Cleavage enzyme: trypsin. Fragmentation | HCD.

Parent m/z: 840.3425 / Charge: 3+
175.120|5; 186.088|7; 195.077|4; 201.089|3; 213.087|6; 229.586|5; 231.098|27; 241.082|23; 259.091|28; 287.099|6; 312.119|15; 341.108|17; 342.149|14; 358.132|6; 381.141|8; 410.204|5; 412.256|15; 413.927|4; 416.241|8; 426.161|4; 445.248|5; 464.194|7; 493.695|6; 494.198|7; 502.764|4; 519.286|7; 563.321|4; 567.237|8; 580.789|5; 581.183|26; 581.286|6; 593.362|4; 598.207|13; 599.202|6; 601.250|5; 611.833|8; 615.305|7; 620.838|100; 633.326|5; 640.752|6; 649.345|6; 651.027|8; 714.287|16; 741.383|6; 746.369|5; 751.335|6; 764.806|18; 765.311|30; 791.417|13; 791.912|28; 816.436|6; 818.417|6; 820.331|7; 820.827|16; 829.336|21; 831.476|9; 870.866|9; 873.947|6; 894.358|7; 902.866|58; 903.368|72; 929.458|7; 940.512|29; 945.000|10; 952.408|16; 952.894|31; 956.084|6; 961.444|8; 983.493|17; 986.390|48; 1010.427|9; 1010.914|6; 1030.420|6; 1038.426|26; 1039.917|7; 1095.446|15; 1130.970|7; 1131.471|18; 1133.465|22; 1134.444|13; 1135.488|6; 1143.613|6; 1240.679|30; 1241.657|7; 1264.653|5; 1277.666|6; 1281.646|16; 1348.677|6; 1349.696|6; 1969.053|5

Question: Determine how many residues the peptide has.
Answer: It contains 20 residues.

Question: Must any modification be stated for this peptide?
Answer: Yes. Mods: oxidation on M12, carbamidomethylation on C15 and carbamidomethylation on C18.

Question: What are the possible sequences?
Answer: EEANGDVFETFM(+15.99)FPC(+57.02)QHC(+57.02)ER (99%)

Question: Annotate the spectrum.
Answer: y1 (175.120); a2 (231.098); b2-H2O (241.082); b2 (259.091); NGD internal (287.099); b3-H2O (312.119); b4-H2O (426.161); y3 (464.194); y7 2+ (493.695); y7 2+ isotope (494.198); y8 2+ (567.237); b6-H2O (598.207); b6-NH3 (599.202); y4 (601.250); y9 2+ (640.752); y10 2+ (714.287); y11 2+ (764.806); y11 2+ isotope (765.311); y12-H2O 2+ (820.331); y12-NH3 2+ (820.827); y12 2+ (829.336); y13-CH4SO 2+ (870.866); y13-NH3 2+ (894.358); y13 2+ (902.866); y13 2+ isotope (903.368); y14 2+ (952.408); y7 (986.390); y16 2+ (1038.426); y17 2+ (1095.446); y18 2+ (1130.970); y8 (1133.465)

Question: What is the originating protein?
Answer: PR domain zinc finger protein 2 (PRDM2, Q13029), residues 348 to 367.

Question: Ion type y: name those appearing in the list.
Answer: y1, y3, y4, y7, y8, y9, y10, y11, y12, y13, y14, y16, y17 and y18.